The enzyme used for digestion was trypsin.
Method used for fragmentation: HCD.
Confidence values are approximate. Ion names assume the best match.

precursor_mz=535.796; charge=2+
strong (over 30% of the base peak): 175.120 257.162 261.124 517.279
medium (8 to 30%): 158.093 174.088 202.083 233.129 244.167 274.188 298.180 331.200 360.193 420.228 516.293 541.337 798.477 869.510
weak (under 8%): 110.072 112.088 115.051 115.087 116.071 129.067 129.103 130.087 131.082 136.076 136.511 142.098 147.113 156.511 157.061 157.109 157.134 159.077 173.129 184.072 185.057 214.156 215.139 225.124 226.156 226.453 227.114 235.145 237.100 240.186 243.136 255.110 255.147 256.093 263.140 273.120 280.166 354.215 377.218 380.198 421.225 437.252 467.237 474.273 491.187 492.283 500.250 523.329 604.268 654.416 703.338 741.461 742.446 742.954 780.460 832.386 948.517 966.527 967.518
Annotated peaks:
mz,ion
541.337,y5+
798.477,y8+
174.088,a2+
202.083,b2+
244.167,y2+
869.510,y9+
331.200,y3+
298.180,int SLP
273.120,b3+
184.072,b2-H2O+
129.103,y1-H2O+
654.416,y6+
147.113,y1+
255.110,b3-H2O+
741.461,y7+
256.093,b3-NH3+
523.329,y5-H2O+
130.087,y1-NH3+
185.057,b2-NH3+
780.460,y8-H2O+
226.156,y2-H2O+
280.166,int SLP-H2O
Assignment: NSAGSLPLSPK, 0.99
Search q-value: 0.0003; Order taken from the database: N1-S2, P7-L8